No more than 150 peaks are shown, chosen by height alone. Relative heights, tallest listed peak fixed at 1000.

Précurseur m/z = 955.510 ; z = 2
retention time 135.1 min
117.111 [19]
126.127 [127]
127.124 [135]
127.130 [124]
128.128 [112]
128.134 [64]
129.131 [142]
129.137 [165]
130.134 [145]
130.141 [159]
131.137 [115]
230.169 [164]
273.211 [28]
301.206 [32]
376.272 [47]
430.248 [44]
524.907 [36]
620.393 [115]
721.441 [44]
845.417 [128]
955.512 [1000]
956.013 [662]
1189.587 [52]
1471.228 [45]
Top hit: [+229.1629]-AETAQDSSGLTPFK[+229.1629]
Confidence in the match: 90%
Competing matches: -
PTMs: a TMT 6/10/11-plex tag on the N-terminus and a TMT 6/10/11-plex tag on K14 | Chemical formula: C78[13C]8H138N18[15N]2O28 | Backbone bonds with an ion: 6 of 13 | Neutral mass: 1909.005 Da | Residues whose order the peaks leave open: T3-D6, S7-L10, P12-F13
Assignments:
precursor++: 955.512
precursor++ 13C: 956.013
reporter: 129.137
cleaved tag: 230.169
reporter: 130.141
reporter: 130.134
reporter: 129.131
reporter: 127.124
b6: 845.417
reporter: 126.127
reporter: 127.130
reporter: 131.137
y3: 620.393
reporter: 128.128
reporter: 128.134
b10: 1189.587
y1: 376.272
y4: 721.441
b2: 430.248
b1: 301.206
a1: 273.211

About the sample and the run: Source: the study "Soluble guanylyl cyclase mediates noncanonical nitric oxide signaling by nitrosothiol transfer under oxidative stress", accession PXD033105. The study's record names Mus musculus and Rattus norvegicus. The digest was prepared with trypsin. Analysis was carried out on Q Exactive HF.